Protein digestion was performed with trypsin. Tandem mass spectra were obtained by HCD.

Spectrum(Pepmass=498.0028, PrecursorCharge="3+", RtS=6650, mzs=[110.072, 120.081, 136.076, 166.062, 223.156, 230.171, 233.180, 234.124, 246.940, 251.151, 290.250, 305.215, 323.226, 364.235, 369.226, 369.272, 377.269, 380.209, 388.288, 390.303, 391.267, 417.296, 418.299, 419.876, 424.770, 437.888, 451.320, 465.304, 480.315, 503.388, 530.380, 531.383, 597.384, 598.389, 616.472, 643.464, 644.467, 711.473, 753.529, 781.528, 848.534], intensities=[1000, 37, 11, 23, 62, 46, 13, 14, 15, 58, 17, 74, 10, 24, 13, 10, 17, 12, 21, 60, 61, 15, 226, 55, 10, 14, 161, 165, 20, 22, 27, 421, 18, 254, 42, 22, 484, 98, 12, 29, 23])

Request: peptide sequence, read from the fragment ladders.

Precursor neutral mass is 1490.987 Da (m/z 498.0028, charge state 3+).

y ions in order from the C-terminus, measured from water plus a proton (19.018):
y1 451.320: +432.302 = K(+304.21)
y2 598.389: +147.069 = F
y3 711.473: +113.084 = L/I
y4 848.534: +137.061 = H
The whole peptide (MH+) lies 643.46 above the last y ion, matching residues not identified by this step

b ladder from the N-terminus, baseline proton = 1.007:
b1 418.299: +417.292 = L/I with the terminal +304.21
b2 531.383: +113.084 = L/I
b3 644.467: +113.084 = L/I
b4 781.528: +137.061 = H
Subtract the last b ion from the whole peptide (MH+, less water): 692.46 = residues not identified by this step

matched_peptide = (tmtpro)-ILLHLFK(tmtpro); calculated_mass = 1490.983 Da. The steps do not tell L from I, so the letters chosen there are not shown by the ladders.

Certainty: secure, 99%
Fragment ions: 110.072 imm. H | 644.467 b3+ | 531.383 b2+ | 598.389 y2+ | 418.299 b1+ | 451.320 y1+ | 711.473 y3+ | 305.215 cleaved tag | 223.156 internal LH-CO | 391.267 b4++ | 390.303 a1+ | 251.151 internal LH | 616.472 a3+ | 120.081 imm. F | 781.528 b4+ | 364.235 internal LLH | 848.534 y4+ | 503.388 a2+ | 753.529 a4+ | 424.770 y4++